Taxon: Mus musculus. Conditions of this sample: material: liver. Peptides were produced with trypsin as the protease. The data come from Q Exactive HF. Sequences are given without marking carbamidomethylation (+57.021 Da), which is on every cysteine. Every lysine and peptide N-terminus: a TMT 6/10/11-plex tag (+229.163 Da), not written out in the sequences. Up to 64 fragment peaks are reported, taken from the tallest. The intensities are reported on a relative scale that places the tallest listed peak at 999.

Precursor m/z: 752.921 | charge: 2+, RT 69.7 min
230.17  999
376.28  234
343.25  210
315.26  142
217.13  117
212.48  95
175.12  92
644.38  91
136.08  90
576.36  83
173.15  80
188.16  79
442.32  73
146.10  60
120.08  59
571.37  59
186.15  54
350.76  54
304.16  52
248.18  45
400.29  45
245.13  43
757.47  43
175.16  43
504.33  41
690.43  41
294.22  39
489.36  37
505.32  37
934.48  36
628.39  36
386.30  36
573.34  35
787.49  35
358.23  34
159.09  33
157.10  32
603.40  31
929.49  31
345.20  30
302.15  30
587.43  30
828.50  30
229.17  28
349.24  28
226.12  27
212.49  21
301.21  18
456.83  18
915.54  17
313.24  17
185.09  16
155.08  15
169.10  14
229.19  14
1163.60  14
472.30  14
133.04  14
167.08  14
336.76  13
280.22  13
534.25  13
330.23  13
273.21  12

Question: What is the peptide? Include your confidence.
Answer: IVEGWDAEK (prob. 0.99)

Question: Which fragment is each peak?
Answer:
| m/z | ion |
|---|---|
| 159.09 | imm. W |
| 230.17 | cleaved tag |
| 315.26 | a1 |
| 343.25 | b1 |
| 376.28 | y1 |
| 442.32 | b2 |
| 505.32 | y2 |
| 571.37 | b3 |
| 576.36 | y3 |
| 628.39 | b4 |
| 929.49 | b6 |
| 934.48 | y6 |

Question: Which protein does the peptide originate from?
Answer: Prothrombin (F2, P19221), residues 361 to 369.

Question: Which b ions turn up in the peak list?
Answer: b1, b2, b3, b4 and b6.

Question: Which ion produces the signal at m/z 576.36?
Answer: You are looking at y3 at m/z 576.36, which corresponds to the last 3 residues (AEK), charge 1+.